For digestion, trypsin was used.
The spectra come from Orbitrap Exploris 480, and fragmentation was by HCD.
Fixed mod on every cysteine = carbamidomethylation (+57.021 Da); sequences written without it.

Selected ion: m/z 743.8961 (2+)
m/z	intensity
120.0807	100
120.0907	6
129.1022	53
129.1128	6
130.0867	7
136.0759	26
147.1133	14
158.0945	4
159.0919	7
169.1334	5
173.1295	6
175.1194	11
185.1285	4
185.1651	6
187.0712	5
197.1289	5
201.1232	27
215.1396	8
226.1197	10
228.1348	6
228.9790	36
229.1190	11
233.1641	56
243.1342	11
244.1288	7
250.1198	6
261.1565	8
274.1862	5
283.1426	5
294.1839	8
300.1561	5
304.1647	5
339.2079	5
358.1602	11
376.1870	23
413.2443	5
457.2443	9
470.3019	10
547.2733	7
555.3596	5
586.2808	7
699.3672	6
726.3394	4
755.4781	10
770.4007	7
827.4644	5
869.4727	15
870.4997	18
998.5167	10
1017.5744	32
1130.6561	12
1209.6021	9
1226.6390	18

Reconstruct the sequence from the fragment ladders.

The precursor's neutral mass is 1485.778 Da, given m/z 743.8961 and charge 2+.

y ladder, read from the C-terminal end, beginning with water plus a proton (19.018):
y1 147.1133: +128.0955 = K
y2 294.1839: +147.0706 = F
y3 457.2443: +163.0604 = Y
y4 586.2808: +129.0365 = E
y5 699.3672: +113.0864 = L/I
y7 869.4727: +170.1055 = tentatively A + V, or G + L/I, order unknown
y8 998.5167: +129.0440 = E
y10 1226.6390: +228.1223 = tentatively D + L/I, or E + V, order unknown
Subtracting the last y ion from MH+: 260.15 = tentatively F + L/I, order unknown

Series: b; read from: N-terminus; start: a proton (1.007):
b2 261.1565: +260.1492 = tentatively F + L/I, order unknown
b3 376.1870: +115.0305 = D

b 376.1870 plus y 998.5167 differs from the neutral mass plus two protons by 113.09 = L/I

Putting the steps together: [gap 260.1492]DLE[gap 170.1055]LEYFK. This is not a full sequence. L = Leu or Ile.

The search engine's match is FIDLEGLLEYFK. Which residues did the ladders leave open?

260.1492 Da is FI, whose residues add up to 260.152.
170.1055 Da is GL, whose residues add up to 170.106.
Calculated mass 1485.776 Da; observed 1485.778 Da.

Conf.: 99%
Annotated peaks:
120.08  immonium F
129.10  y1-H2O
130.09  y1-NH3
136.08  immonium Y
147.11  y1
187.07  internal EG
201.12  internal ID-CO
215.14  internal LE-CO
229.12  internal ID
233.16  a2
243.13  internal LE
261.16  b2
294.18  y2
300.16  internal LEG
358.16  internal DLE
376.19  b3
457.24  y3
586.28  y4
699.37  y5
770.40  b7-H2O
869.47  y7
998.52  y8
1209.60  y10-NH3
1226.64  y10